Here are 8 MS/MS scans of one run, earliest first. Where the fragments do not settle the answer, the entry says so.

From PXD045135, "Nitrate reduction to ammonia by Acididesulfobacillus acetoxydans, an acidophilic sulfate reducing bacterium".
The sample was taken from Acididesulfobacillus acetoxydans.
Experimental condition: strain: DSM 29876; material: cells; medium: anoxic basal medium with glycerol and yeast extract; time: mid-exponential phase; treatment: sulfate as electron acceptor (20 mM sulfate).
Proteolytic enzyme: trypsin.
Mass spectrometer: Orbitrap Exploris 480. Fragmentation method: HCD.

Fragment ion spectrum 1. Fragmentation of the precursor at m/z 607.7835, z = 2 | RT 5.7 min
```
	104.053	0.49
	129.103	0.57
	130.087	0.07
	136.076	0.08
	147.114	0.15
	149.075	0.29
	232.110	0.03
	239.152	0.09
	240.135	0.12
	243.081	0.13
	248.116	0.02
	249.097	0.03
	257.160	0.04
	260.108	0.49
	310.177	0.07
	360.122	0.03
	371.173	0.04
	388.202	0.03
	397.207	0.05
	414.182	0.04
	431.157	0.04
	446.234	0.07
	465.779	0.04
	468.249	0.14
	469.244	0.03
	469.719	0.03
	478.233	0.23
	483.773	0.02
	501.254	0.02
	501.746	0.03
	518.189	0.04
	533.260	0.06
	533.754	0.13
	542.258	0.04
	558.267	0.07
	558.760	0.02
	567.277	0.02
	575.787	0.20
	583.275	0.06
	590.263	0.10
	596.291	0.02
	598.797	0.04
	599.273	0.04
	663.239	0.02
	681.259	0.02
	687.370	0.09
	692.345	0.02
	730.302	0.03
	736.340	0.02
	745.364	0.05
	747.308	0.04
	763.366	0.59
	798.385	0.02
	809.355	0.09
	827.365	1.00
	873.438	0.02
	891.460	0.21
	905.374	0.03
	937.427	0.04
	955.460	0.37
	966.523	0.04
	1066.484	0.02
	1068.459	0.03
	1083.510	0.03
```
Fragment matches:
147.114	y1 +K
310.177	y2 +Y
397.207	y3 +S
468.249	y4 +A
583.275	y5 +D
730.302	y6 +M(ox)
827.365	y7 +P
414.182	y7^2+
955.460	y8 +K
478.233	y8^2+
1083.510	y9 +Q
542.258	y9^2+
260.108	b2 +MQ
388.202	b3 +K
747.308	b6 +PM(ox)D
905.374	b8 +AS
1068.459	b9 +Y
129.103	y1-H2O
130.087	y1-NH3
763.366	y7-CH4SO
809.355	y7-H2O
891.460	y8-CH4SO
937.427	y8-H2O
446.234	y8-CH4SO^2+
469.719	y8-NH3^2+
1066.484	y9-NH3
533.260	y9-H2O^2+
533.754	y9-NH3^2+
243.081	b2-NH3
371.173	b3-NH3
232.110	a2
575.787	p-CH4SO^2+
599.273	p-NH3^2+
257.160	QK internal
360.122	PM(ox)D internal
501.254	QKPM(ox) internal
681.259	PM(ox)DASY internal
104.053	immonium M
136.076	immonium Y
Top hit: MQKPM(ox)DASYK
Certainty: 99%

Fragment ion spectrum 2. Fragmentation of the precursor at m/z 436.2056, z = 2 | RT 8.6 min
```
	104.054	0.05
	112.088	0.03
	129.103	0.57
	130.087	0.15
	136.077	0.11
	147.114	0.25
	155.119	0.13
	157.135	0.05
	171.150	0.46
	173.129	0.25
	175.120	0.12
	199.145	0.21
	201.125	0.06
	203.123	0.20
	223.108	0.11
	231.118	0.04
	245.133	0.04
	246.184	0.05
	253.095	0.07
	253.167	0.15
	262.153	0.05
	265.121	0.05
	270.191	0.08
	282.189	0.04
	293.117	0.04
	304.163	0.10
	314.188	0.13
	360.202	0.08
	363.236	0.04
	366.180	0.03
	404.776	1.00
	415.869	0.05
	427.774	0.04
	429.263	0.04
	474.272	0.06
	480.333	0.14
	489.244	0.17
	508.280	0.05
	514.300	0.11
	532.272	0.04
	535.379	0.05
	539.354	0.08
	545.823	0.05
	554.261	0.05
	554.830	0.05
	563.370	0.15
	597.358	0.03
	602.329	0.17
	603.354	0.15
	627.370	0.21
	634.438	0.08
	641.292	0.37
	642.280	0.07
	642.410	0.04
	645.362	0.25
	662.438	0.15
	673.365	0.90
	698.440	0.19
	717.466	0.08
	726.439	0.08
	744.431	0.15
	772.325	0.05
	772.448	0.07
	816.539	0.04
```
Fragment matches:
175.120	y1 +R
262.153	y2 +S
554.261	y4 +YE
641.292	y5 +S
772.325	y6 +M
231.118	b2 +VM
203.123	a2
104.054	immonium M
112.088	immonium R-NH3
136.077	immonium Y
Top hit: VMSYESR
Certainty: 90%
Probable second peptide in the scan: VVAIEQGR (2+, m/z 436.26): b2 199.145, y3 360.202, y4 489.244, y5 602.329, y6 673.365

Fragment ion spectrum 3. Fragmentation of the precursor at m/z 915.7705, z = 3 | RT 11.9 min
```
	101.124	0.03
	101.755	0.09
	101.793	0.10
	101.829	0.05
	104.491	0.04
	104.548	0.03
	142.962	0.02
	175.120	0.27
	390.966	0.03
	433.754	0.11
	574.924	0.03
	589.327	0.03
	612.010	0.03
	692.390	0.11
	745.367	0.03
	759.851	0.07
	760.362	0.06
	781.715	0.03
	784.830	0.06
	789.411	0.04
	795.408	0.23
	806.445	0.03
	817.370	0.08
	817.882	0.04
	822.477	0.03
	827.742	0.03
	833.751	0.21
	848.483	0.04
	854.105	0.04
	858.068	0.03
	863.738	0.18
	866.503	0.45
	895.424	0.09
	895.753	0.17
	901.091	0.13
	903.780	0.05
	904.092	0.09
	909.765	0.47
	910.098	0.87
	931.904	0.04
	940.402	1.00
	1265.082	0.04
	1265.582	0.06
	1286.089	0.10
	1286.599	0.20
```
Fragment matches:
175.120	y1 +R
866.503	y7
433.754	y7^2+
589.327	y10^2+ +PVD
795.408	y21^3+
833.751	y22^3+ +D
784.830	b14^2+
940.402	b17^2+ +PVD
1286.089	b23^2+
848.483	y7-H2O
909.765	p-H2O^3+
910.098	p-NH3^3+
692.390	PSHLTR internal
1286.599	b23^2+ iso1
Top hit: MDDGSNYEGRGTERPVDPSHLTRR
Certainty: 60%
Competing matches: other - 40%

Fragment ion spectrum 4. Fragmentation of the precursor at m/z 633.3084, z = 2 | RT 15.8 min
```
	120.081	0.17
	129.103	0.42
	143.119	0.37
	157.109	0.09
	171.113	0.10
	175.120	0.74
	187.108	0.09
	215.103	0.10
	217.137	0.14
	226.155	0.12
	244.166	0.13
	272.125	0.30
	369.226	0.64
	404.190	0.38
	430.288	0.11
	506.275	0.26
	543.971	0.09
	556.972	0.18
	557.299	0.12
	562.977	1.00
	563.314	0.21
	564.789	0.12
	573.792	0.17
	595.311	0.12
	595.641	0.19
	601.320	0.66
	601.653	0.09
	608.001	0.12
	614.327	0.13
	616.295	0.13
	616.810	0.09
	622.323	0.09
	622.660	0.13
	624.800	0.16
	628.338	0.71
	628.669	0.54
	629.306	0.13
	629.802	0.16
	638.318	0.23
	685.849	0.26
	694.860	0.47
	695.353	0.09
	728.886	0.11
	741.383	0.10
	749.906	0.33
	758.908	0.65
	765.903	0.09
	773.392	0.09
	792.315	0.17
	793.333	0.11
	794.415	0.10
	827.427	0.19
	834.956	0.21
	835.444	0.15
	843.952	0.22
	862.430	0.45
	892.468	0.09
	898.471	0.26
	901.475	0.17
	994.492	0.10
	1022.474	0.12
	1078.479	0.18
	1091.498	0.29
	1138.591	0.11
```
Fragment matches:
175.120	y1 +R
404.190	y3 +ND
171.113	b2 +AV
862.430	b7
1091.498	b9 +ND
157.109	y1-H2O
1078.479	y8-NH3
143.119	a2
624.800	p-NH3^2+
120.081	immonium F
Top hit: AVFRSWDNDR
Certainty: 90%

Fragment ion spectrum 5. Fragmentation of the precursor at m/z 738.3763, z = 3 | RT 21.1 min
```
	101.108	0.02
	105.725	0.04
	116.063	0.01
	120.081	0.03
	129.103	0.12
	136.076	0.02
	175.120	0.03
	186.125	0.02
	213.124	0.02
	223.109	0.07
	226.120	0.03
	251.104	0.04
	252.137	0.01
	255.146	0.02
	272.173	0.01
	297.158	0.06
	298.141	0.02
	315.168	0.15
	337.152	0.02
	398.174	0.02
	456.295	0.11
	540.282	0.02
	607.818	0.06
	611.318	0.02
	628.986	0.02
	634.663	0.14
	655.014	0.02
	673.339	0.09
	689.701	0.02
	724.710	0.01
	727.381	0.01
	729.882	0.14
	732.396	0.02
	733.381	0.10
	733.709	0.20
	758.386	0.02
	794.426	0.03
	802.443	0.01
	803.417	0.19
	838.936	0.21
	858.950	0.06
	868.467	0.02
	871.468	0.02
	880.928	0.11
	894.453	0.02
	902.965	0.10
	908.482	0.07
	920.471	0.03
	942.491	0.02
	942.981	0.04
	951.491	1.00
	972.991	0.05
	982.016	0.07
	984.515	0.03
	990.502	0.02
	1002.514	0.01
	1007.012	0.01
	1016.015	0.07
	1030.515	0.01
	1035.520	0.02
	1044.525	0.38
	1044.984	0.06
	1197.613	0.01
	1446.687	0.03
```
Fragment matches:
175.120	y1 +R
802.443	y7
990.502	y9 +GM
794.426	y14^2+
858.950	y15^2+ +E
908.482	y16^2+ +V
982.016	y17^2+ +F
655.014	y17^3+
251.104	b2 +SY
398.174	b3 +F
223.109	a2
101.108	immonium K
120.081	immonium F
136.076	immonium Y
Top hit: SYFVEANRQKGMTGENLLR
Certainty: 90%
Probable second peptide in the scan: KGEPQAFLMGNSATGRDLAPR (3+, m/z 739.38): b2 186.125, y2 272.173, b3 315.168, y4 456.295, b5 540.282, b6 611.318, b7 758.386, b8 871.468, b9 1002.514

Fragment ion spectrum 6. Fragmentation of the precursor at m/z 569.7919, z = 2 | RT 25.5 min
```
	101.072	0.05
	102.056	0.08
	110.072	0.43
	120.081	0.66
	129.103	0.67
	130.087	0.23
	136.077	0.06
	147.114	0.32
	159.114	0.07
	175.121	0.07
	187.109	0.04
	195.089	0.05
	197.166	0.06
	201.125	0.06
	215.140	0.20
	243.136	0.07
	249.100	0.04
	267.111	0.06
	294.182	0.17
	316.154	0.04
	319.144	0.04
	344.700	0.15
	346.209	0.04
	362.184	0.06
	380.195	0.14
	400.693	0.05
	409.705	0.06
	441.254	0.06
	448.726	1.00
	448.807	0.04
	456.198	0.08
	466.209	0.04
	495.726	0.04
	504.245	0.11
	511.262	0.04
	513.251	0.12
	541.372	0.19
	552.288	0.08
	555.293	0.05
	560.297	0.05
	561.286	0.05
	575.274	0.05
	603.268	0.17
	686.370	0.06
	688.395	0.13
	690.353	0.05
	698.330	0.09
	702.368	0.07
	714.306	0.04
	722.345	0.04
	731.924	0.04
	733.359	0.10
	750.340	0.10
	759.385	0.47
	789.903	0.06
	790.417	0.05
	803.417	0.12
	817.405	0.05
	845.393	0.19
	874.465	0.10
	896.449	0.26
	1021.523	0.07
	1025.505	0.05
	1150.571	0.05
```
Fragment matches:
147.114	y1 +K
294.182	y2 +F
441.254	y3 +F
555.293	y4 +N
702.368	y5 +F
759.385	y6 +G
896.449	y7 +H
448.726	y7^2+
1025.505	y8 +E
513.251	y8^2+
243.136	b2 +LE
380.195	b3 +H
698.330	b6 +GFN
845.393	b7 +F
129.103	y1-H2O
130.087	y1-NH3
504.245	y8-H2O^2+
362.184	b3-H2O
215.140	a2
817.405	a7
561.286	p-NH3^2+
195.089	HG internal
249.100	EH-H2O internal
267.111	EH internal
319.144	GFN internal
456.198	HGFN internal
466.209	GFNF internal
102.056	immonium E
110.072	immonium H
120.081	immonium F
Top hit: LEHGFNFFK
Certainty: 99%
Probable second peptide in the scan: KLSVEEFADWRAAGK (3+, m/z 569.64): y4 346.209, y6 688.395, y7 803.417, y9 1021.523, y10 1150.571

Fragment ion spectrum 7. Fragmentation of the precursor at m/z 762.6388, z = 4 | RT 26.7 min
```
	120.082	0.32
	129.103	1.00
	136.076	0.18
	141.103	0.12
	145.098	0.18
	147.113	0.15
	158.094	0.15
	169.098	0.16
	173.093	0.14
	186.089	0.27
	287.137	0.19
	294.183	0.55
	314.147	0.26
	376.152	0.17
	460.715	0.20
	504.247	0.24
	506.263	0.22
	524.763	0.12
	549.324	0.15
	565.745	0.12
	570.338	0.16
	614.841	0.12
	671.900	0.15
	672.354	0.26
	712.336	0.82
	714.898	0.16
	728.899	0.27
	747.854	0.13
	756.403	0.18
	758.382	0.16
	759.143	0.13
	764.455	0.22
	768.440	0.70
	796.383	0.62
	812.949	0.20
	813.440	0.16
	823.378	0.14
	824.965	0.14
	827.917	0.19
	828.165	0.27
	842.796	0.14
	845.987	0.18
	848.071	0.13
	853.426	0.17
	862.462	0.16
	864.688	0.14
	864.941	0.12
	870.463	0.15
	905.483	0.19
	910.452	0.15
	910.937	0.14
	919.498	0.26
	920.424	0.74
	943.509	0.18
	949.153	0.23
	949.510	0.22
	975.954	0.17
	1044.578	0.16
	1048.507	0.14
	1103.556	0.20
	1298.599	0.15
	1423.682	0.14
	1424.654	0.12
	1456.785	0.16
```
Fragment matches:
147.113	y1 +K
294.183	y2 +F
506.263	y4 +PD
823.378	y7 +GME
920.424	y8 +P
460.715	y8^2+
1048.507	y9 +K
524.763	y9^2+
1423.682	y12 +PYD
712.336	y12^2+
747.854	y13^2+ +A
796.383	y14^2+ +P
910.452	y16^2+ +DL
975.954	y17^2+ +M
186.089	b3 +AGG
314.147	b4 +Q
870.463	b9
549.324	b11^2+ +KV
614.841	b12^2+ +M
672.354	b13^2+ +D
1456.785	b14 +L
728.899	b14^2+
812.949	b16^2+ +PA
129.103	y1-H2O
158.094	a3
758.382	p-NH3^4+
141.103	PA-CO internal
169.098	PA internal
376.152	PYD internal
504.247	PYDK internal
120.082	immonium F
136.076	immonium Y
Top hit: AGGQVTKLDKVMDLPAPYDKPGMEPDFK
Certainty: 99%

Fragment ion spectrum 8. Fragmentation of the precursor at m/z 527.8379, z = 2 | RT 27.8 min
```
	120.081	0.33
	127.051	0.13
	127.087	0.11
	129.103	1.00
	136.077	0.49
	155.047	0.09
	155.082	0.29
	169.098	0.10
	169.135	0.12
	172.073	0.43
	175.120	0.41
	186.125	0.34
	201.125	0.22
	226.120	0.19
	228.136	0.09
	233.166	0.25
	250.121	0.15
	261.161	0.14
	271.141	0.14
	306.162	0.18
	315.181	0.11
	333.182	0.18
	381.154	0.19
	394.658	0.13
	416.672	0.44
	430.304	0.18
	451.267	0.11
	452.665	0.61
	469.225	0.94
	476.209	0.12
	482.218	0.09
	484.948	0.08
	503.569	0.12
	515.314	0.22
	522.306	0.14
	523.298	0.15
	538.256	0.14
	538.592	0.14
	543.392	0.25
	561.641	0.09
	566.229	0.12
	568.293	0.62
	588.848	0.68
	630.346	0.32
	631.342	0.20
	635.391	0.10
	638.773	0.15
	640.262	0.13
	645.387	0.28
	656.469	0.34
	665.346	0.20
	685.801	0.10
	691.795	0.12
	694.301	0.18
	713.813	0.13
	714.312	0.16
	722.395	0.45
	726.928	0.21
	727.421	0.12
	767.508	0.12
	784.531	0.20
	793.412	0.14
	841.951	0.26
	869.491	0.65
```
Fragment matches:
430.304	y4
543.392	y5 +I
656.469	y6 +I
784.531	y7 +Q
172.073	b2 +GN
271.141	b3 +V
129.103	y1-H2O
767.508	y7-NH3
155.047	b2-NH3
Top hit: GNVQIIGLIK
Certainty: 90%